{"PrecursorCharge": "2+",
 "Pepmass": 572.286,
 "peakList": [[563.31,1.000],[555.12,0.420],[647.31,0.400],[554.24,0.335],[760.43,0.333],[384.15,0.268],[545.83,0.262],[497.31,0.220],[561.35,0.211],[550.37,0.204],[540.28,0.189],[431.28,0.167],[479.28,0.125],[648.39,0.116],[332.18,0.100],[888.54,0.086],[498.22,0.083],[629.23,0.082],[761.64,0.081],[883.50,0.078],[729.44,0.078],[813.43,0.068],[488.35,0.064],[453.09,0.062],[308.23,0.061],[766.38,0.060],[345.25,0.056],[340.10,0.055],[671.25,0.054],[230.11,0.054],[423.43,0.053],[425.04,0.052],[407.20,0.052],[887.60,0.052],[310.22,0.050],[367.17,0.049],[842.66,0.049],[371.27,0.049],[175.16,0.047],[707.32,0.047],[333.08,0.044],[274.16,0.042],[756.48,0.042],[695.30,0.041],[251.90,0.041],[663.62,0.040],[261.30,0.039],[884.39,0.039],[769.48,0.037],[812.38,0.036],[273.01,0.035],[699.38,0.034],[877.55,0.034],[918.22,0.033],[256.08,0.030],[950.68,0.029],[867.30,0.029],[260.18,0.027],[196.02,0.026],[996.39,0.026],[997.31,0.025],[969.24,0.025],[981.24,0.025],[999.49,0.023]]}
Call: (+26)-DNQLSEVANK 75%
Precursor neutral mass: 1142.557 Da
Peak identities: b2 (256.08) | y2 (261.30) | y3 (332.18) | b3-NH3 (367.17) | b3 (384.15) | y4 (431.28) | b4-H2O (479.28) | b4 (497.31) | b4 isotope (498.22) | precursor-H2O 2+ (563.31) | y6 (647.31) | y6 isotope (648.39) | b6-H2O (695.30) | y7 (760.43) | b7 (812.38) | b8 (883.50) | b8 isotope (884.39) | y8 (888.54)

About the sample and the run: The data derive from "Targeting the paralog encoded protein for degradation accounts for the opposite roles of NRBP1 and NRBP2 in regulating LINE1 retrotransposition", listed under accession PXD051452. The specimen is from Homo sapiens. Sample conditions: strain: MCF-7; material: cells; extract: immunoprecipitate, in-gel trypsin digest. Digestion was done with trypsin. Low-resolution MS/MS; allow 0.5 m/z on fragment masses.